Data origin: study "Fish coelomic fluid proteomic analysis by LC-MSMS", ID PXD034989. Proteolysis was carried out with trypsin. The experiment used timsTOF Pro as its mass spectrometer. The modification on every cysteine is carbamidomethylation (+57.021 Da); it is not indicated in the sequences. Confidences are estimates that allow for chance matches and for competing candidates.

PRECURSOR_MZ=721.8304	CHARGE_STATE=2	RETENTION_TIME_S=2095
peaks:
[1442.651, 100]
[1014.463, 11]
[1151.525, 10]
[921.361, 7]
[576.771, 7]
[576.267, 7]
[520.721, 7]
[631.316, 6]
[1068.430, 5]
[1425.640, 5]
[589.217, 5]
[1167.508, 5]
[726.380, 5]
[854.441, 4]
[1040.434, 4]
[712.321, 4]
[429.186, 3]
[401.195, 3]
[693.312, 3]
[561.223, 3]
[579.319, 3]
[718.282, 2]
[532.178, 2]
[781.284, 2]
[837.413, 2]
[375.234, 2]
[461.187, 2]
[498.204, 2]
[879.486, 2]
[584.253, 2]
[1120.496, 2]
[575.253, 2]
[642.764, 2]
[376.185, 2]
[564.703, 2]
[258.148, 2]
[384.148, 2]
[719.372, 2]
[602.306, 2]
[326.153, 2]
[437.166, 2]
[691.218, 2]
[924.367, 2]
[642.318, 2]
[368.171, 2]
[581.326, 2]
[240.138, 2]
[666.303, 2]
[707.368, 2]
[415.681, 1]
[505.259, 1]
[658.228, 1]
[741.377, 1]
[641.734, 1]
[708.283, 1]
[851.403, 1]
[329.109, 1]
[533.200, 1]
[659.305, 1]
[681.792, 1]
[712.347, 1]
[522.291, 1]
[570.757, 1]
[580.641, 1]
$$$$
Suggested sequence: GAYHCQFGFVEK (prob. 99%)
Chemical formula: C66H91N17O18S; Monoisotopic mass: 1441.6449 Da; Mass error: +1.0 ppm; Share of listed intensity explained: 71%; Bond coverage: 9 of 11; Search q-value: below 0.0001; Observed mass: 1441.646 Da; Order not shown by the fragments: A2-Y3, E11-K12
Fragment annotation: 522.291 is y4 | 579.319 is y5 | 726.380 is y6 | 854.441 is y7 | 1014.463 is y8 | 1151.525 is y9 | 576.267 is y9²⁺ | 693.312 is y11²⁺ | 429.186 is b4 | 589.217 is b5 | 921.361 is b8 | 461.187 is b8²⁺ | 1068.430 is b9 | 1167.508 is b10 | 584.253 is b10²⁺ | 258.148 is y2-H2O | 505.259 is y4-NH3 | 837.413 is y7-NH3 | 575.253 is b10-H2O²⁺ | 401.195 is a4 | 561.223 is a5 | 1040.434 is a9 | 1442.651 is parent | 376.185 is internal FVE | 576.771 is y9²⁺ M+1